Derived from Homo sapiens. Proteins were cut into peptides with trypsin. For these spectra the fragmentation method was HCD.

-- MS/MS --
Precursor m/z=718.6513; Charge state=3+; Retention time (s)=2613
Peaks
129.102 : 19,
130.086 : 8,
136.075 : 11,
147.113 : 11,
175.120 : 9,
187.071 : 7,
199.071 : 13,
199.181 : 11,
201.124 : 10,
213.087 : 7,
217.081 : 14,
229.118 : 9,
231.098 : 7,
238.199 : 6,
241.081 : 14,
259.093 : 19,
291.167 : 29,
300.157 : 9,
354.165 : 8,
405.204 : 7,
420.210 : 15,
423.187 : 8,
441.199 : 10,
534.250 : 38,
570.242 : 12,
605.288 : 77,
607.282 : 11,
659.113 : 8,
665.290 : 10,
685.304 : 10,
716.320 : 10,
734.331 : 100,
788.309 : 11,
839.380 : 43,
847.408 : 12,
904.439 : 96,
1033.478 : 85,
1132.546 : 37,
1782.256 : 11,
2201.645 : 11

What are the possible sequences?
EELSEAM(ox)SEVEGLEANEGSK 99%

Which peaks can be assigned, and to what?
y(1)-H2O at 129.102 | y(1)-NH3 at 130.086 | y(1) at 147.113 | int EG at 187.071 | int SE-H2O at 199.071 | int LS at 201.124 | int SE at 217.081 | int EV at 229.118 | a(2) at 231.098 | b(2)-H2O at 241.081 | b(2) at 259.093 | y(3) at 291.167 | int EGL at 300.157 | b(3)-H2O at 354.165 | y(4) at 420.210 | b(4)-H2O at 441.199 | y(5) at 534.250 | b(5)-H2O at 570.242 | y(6) at 605.288 | y(7)-H2O at 716.320 | y(7) at 734.331 | b(7)-H2O at 788.309 | y(8) at 847.408 | y(9) at 904.439 | y(10) at 1033.478 | y(11) at 1132.546

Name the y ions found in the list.
y1, y3, y4, y5, y6, y7, y8, y9, y10 and y11.

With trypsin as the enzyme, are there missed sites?
There are none.

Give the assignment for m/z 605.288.
Ion y(6) is the peak at m/z 605.288: the last 6 residues (ANEGSK), charge 1+.